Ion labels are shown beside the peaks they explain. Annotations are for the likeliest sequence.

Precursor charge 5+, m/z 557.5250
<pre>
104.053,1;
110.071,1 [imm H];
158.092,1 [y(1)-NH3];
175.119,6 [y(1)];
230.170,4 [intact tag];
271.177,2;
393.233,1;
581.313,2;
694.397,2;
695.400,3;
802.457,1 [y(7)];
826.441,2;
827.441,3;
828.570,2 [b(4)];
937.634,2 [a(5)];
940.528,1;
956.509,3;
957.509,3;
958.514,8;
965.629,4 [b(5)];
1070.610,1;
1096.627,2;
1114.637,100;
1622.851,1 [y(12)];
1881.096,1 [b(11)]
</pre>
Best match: (tmt)-ALGK(tmt)HPVSC(cam)K(tmt)DTPGFIVNR [highly likely]
PTMs: a TMT 6/10/11-plex tag on the N-terminus, a TMT 6/10/11-plex tag on K4, carbamidomethylation on C9 and a TMT 6/10/11-plex tag on K10 | Intensity explained: 15% | Cleavages seen: 6 of 18 | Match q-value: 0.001 | Protein match: Hydroxyacyl-coenzyme A dehydrogenase, mitochondrial (HADH, Q16836) | Location: 203-221 | Protein's organism: Homo sapiens

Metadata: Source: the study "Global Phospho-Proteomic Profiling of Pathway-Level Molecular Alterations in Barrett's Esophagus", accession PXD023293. The sample is from Homo sapiens. Sample conditions: material: esophageal biopsy; multiplexed: Barrett's esophagus, paired adjacent normal and non-Barrett's control biopsies. The protein sample was treated with trypsin for digestion. Spectra from Q Exactive HF-X. Multiply charged fragments may be listed at their singly charged m/z, since the data were charge-deconvoluted.